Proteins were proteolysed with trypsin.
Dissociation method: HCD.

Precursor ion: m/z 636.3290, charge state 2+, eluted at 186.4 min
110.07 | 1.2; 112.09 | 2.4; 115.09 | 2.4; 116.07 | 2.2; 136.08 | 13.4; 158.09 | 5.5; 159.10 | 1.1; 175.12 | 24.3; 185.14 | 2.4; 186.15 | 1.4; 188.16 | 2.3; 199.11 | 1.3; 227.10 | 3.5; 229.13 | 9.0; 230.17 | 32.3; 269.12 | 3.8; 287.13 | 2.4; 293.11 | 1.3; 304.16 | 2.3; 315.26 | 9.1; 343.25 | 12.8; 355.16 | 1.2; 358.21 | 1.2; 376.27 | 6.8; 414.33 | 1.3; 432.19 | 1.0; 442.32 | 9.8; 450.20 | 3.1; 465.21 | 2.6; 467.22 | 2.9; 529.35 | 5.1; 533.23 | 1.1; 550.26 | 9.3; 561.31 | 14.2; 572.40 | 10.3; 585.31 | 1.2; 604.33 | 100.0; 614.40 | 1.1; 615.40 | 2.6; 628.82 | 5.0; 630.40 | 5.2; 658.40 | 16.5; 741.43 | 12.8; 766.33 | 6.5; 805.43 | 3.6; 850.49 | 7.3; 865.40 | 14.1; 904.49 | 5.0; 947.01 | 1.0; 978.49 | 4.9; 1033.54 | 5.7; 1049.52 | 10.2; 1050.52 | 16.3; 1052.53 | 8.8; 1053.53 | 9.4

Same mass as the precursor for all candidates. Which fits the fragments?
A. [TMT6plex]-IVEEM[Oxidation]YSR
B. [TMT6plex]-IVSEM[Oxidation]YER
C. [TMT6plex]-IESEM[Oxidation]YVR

B fits best.

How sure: confident
Ions assigned:
| m/z | ion |
|---|---|
| 175.12 | y1 |
| 304.16 | y2 |
| 467.22 | y3 |
| 465.21 | y7++ |
| 343.25 | b1 |
| 442.32 | b2 |
| 529.35 | b3 |
| 658.40 | b4 |
| 805.43 | b5 |
| 158.09 | y1-NH3 |
| 287.13 | y2-NH3 |
| 450.20 | y3-NH3 |
| 550.26 | y4-CH4SO |
| 766.33 | y6-CH4SO |
| 865.40 | y7-CH4SO |
| 741.43 | b5-CH4SO |
| 904.49 | b6-CH4SO |
| 1033.54 | b7-CH4SO |
| 315.26 | a1 |
| 414.33 | a2 |
| 630.40 | a4 |
| 604.33 | precursor-CH4SO++ |
| 112.09 | R-NH3 immonium |
| 136.08 | Y immonium |
| 230.17 | whole tag |